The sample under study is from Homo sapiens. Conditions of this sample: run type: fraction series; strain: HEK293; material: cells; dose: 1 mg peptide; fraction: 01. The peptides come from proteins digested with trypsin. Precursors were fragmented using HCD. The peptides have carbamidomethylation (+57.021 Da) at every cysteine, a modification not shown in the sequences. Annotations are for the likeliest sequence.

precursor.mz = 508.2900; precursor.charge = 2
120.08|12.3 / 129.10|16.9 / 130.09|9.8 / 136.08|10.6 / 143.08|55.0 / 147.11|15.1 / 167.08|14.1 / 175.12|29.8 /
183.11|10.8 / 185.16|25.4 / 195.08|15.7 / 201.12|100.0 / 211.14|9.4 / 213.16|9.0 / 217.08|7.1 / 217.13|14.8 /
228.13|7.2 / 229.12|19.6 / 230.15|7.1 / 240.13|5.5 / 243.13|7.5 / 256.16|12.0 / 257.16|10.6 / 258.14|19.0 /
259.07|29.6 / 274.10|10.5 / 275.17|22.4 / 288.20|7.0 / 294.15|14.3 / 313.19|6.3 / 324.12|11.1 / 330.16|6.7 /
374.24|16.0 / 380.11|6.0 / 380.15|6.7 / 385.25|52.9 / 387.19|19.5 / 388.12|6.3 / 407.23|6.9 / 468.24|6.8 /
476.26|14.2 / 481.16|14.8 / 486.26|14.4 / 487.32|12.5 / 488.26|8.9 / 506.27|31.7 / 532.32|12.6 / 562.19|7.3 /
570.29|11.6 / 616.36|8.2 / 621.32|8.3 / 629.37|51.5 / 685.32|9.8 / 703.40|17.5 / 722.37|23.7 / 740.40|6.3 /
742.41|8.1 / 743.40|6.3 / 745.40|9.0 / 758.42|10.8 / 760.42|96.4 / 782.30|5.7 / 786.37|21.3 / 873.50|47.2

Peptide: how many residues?
A total of 9 residues.

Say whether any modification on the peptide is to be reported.
Yes, the peptide is modified: carbamylation on the N-terminus.

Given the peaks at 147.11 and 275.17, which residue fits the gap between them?
Gap 128.06: glutamine (Q), residue mass 128.06.

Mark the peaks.
m/z 147.11: y1 +K
m/z 275.17: y2 +Q
m/z 374.24: y3 +V
m/z 487.32: y4 +L
m/z 616.36: y5 +E
m/z 703.40: y6 +S
m/z 760.42: y7 +G
m/z 873.50: y8 +I
m/z 143.08: b1 +[Carbamyl]-V
m/z 256.16: b2 +I
m/z 313.19: b3 +G
m/z 129.10: y1-H2O
m/z 130.09: y1-NH3
m/z 257.16: y2-H2O
m/z 258.14: y2-NH3
m/z 742.41: y7-H2O
m/z 274.10: internal GSE
m/z 330.16: internal SEL
m/z 387.19: internal IGSE

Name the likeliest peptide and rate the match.
[Carbamyl]-VIGSELVQK, very strong, 99%

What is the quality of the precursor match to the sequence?
With a calculated m/z of 508.2928, the error comes to -5.4 ppm.

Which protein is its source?
26S proteasome regulatory subunit 7 (PSMC2, P35998), residues 240 to 248.